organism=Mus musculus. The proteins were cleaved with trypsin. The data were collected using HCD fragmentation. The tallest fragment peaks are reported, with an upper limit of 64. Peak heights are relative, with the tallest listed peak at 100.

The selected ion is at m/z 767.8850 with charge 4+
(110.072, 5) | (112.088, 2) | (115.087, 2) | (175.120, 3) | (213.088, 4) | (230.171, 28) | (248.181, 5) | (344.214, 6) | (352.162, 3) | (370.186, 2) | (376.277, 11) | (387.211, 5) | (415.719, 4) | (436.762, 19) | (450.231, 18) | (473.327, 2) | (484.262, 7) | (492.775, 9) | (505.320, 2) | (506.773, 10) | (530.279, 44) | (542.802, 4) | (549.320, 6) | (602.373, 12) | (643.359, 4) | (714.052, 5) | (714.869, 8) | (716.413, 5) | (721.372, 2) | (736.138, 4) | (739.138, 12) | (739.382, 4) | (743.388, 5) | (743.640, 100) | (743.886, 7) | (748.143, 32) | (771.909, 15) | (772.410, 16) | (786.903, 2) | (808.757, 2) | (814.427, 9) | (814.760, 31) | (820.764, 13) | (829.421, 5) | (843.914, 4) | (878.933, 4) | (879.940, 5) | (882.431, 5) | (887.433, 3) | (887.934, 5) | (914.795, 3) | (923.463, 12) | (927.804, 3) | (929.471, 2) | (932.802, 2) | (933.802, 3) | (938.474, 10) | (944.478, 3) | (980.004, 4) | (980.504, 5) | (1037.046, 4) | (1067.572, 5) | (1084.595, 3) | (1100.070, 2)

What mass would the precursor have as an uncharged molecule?
The value is 3067.511 Da, the product of (m/z − 1.00728) and 4.

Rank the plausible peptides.
(tmt)-NADSRGS(ph)LISTDSGNSLPDRNPEK(tmt) [confident]

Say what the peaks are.
112.088 [imm. R-NH3], 230.171 [tag ion], 344.214 [b_1], 376.277 [y_1], 387.211 [b_5++], 415.719 [b_6++], 436.762 [y_5++], 450.231 [b_7-H3PO4++], 505.320 [y_2], 506.773 [b_8-H3PO4++], 530.279 [b_3], 542.802 [y_7++], 602.373 [y_3], 714.869 [b_12-H3PO4++], 716.413 [y_4], 743.388 [parent-H3PO4++++], 771.909 [y_12++], 772.410 [y_12++ 13C], 786.903 [b_14-H3PO4++], 829.421 [y_13++], 843.914 [b_15-H3PO4++], 879.940 [y_14++], 887.433 [b_16-H3PO4++], 887.934 [b_16-H3PO4++ 13C], 923.463 [y_15++], 980.004 [y_16++], 980.504 [y_16++ 13C], 1067.572 [y_7-NH3], 1084.595 [y_7]